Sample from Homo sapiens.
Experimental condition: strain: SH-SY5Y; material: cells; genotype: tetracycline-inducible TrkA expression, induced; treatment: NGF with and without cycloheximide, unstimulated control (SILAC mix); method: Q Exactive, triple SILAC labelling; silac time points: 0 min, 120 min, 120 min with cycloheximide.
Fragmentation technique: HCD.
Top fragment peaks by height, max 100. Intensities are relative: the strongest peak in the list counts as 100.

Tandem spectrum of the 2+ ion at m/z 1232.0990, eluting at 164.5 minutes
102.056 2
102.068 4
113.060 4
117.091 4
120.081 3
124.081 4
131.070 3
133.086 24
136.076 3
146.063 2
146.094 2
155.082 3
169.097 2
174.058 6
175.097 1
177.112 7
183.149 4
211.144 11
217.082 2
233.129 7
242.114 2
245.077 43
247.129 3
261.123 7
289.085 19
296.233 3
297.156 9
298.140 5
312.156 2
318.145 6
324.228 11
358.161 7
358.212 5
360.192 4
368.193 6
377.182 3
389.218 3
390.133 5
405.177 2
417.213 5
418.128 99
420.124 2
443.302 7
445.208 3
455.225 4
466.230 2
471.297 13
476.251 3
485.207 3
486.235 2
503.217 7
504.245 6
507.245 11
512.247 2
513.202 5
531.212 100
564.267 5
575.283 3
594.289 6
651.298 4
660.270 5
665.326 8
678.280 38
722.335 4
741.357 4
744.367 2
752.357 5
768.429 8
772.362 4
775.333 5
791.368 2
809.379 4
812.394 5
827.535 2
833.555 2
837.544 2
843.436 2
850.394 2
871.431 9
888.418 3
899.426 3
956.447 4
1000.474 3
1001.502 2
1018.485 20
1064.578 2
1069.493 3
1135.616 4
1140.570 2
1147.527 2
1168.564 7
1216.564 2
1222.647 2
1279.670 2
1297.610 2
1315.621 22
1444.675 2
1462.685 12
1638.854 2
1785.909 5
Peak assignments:
247.13	y2
507.25	y4
564.27	y5
651.30	y6
722.34	y7
850.39	y8
1018.49	y10
1147.53	y11
1315.62	y13
1462.69	y14
1785.91	y17
174.06	b1
289.09	b2
418.13	b3
531.21	b4
678.28	b5
775.33	b6
888.42	b7
1001.50	b8
1000.47	y10-H2O
1297.61	y13-H2O
1444.68	y14-H2O
513.20	b4-H2O
660.27	b5-H2O
146.06	a1
390.13	a3
503.22	a4
155.08	int(GP)
169.10	int(PA)
183.15	int(PL-CO)
211.14	int(PL)
217.08	int(DE-CO)
233.13	int(PY-CO)
242.11	int(SGP)
245.08	int(DE)
261.12	int(PY)
297.16	int(PAQ)
298.14	int(PAE)
318.15	int(GPY)
324.23	int(PLI)
358.16	int(DEL)
358.21	int(LFP)
360.19	int(PYV)
368.19	int(PAQA)
405.18	int(SGPY)
417.21	int(GPYV)
445.21	int(FPAE)
455.23	int(PAQAS)
466.23	int(PAEPA)
471.30	int(LFPL)
512.25	int(PAQASG)
594.29	int(PAEPAQ)
102.06	immonium E
120.08	immonium F
136.08	immonium Y
Proposed sequence: [Acetyl]-MDELFPLIFPAEPAQASGPYVE, 99%
Calculated mass: 2462.1716 Da
Precursor mass error: +4.8 ppm
Intensity explained: 76%
Backbone bonds with an ion: 17 of 21
From protein: Transcription factor p65 (RELA, Q04206)
Neutral mass: 2462.183 Da
Order taken from the database: P10-A11, P13-A14, P19-Y20, V21-E22